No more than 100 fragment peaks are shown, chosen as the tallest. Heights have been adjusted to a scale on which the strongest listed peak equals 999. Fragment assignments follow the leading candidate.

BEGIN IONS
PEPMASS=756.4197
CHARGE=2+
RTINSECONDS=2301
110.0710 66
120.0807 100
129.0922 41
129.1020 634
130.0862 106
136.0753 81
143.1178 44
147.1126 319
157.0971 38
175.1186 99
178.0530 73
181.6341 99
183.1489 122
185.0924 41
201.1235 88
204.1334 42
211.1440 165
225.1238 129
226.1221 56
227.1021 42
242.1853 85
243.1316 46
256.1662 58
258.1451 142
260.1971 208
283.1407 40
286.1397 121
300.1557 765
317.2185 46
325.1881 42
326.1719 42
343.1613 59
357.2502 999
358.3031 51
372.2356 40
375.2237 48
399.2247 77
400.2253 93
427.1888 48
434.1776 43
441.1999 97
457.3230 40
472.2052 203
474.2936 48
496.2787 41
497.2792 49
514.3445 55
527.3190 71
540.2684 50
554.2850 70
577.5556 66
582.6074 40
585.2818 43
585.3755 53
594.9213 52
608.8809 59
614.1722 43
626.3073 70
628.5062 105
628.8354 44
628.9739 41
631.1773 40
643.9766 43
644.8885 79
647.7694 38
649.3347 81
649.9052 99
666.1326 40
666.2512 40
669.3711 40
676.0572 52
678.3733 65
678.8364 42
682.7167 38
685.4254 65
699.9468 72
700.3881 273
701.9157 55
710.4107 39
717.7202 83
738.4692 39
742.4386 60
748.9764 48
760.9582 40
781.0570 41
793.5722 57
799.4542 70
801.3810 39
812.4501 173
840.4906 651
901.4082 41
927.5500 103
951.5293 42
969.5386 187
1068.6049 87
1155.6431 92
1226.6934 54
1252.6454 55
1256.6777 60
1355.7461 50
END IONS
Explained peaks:
m/z 147.1126: y1 +K
m/z 260.1971: y2 +I
m/z 375.2237: y3 +D
m/z 474.2936: y4 +V
m/z 700.3881: y6 +PE
m/z 799.4542: y7 +V
m/z 927.5500: y8 +K
m/z 1226.6934: y11 +GEI
m/z 1355.7461: y12 +E
m/z 678.3733: y12^2
m/z 157.0971: b1 +(cam)-V
m/z 286.1397: b2 +E
m/z 343.1613: b3 +G
m/z 472.2052: b4 +E
m/z 585.2818: b5 +I
m/z 812.4501: b7 +KV
m/z 1252.6454: b11
m/z 130.0862: y1-NH3
m/z 242.1853: y2-H2O
m/z 669.3711: y12-H2O^2
m/z 129.1020: a1
m/z 258.1451: a2
m/z 300.1557: int. GEI
m/z 326.1719: int. VPE
m/z 441.1999: int. PEVD
m/z 554.2850: int. PEVDI
Best match: (cam)-VEGEIKVPEVDIK (confidence 0.90)
Elemental formula: C67H114N16O23 | Calculated mass: 1510.8243 Da | Precursor error: +0.4 ppm | Explained intensity: 39% | Cleavages seen: 11 of 12 | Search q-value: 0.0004 | Protein: AHNAK nucleoprotein (Ahnak, E9Q616) | Species: Mus musculus

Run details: Sampled organism(s): Mus musculus. Sample conditions: material: keratinocytes; genotype: Cre-inducible TurboID-MAP3K1 transgenic. The proteins were cleaved with trypsin. Peptides were fragmented with HCD and the spectra were recorded on Orbitrap Eclipse.